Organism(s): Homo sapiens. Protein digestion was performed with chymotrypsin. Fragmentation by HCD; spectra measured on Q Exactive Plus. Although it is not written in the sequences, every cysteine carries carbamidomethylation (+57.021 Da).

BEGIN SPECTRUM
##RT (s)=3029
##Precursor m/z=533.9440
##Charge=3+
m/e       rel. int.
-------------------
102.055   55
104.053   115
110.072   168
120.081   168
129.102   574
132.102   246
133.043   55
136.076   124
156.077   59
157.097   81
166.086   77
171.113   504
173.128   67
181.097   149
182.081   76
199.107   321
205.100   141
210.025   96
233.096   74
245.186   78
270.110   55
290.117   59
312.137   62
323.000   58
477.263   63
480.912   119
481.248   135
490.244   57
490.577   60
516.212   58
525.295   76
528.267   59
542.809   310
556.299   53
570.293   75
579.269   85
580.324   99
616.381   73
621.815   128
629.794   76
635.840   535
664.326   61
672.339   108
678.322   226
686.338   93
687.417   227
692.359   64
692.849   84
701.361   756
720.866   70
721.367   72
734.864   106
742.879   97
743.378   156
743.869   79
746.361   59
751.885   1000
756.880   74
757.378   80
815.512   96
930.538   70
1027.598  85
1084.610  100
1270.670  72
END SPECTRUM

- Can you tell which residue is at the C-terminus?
  L/I, leucine or isoleucine.

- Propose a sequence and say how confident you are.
  PTMGEGPDKARSQLL (near certain, 99%)

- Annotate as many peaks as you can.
  751.89 -> y14(2+), 701.36 -> y13(2+), 635.84 -> y12(2+), 171.11 -> a2, 199.11 -> b2, 542.81 -> y10(2+), 132.10 -> y1, 687.42 -> y6, 678.32 -> b13(2+), 743.38 -> y14-NH3(2+), 181.10 -> b2-H2O, 205.10 -> internal TM-CO, 104.05 -> M immonium, 734.86 -> b14(2+), 1084.61 -> y10, 742.88 -> y14-H2O(2+), 815.51 -> y7, 1027.60 -> y9, 692.85 -> y13-NH3(2+), 245.19 -> y2, 233.10 -> internal TM, 616.38 -> y5, 1270.67 -> y12, 930.54 -> y8, 692.36 -> y13-H2O(2+), 312.14 -> b3-H2O, 528.27 -> precursor-NH3(3+), 290.12 -> internal TMG, 516.21 -> b5, 270.11 -> internal GPD, 102.06 -> E immonium

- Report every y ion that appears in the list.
  y1, y2, y5, y6, y7, y8, y9, y10, y12, y13 and y14.